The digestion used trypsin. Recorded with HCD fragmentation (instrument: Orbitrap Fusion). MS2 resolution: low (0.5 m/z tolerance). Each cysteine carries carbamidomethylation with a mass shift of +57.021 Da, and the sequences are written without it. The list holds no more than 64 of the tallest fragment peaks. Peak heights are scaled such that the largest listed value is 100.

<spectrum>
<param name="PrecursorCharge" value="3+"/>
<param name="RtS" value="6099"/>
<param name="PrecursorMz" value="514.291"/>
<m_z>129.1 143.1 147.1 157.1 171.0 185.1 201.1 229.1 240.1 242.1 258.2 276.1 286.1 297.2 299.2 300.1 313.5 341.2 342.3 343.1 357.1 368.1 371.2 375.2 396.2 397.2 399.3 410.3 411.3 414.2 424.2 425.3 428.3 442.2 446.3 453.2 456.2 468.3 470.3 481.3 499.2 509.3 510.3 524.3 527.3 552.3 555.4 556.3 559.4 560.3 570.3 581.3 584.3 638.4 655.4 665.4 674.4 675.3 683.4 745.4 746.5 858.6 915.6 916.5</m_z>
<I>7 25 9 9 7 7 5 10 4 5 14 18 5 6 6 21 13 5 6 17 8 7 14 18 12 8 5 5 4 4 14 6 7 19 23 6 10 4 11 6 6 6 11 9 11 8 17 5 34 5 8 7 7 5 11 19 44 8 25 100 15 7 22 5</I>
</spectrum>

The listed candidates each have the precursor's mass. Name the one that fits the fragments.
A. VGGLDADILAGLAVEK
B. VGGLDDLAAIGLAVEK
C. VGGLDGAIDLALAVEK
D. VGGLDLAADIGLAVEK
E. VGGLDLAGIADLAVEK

E fits best. Counting the matched b and y ions gives 7 for A, 7 for B, 11 for C, 9 for D and 13 for E.

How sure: firm
Fragment matches: y1 +K = 147.1, y2 +E = 276.1, y3 +V = 375.2, y4 +A = 446.3, y5 +L = 559.4, y6 +D = 674.4, y7 +A = 745.4, y8 +I = 858.6, y9 +G = 915.6, b2 +VG = 157.1, b5 +GLD = 442.2, b6 +L = 555.4, b8 +AG = 683.4, b8++ = 342.3, y2-H2O = 258.2, y4-H2O = 428.3, b5-H2O = 424.2, b8-H2O = 665.4, a4 = 299.2, a5 = 414.2, y13-H2O++ or a8 = 655.4, b6 isotope = 556.3, y5 isotope = 560.3, y6 isotope = 675.3, y7 isotope = 746.5, y9 isotope = 916.5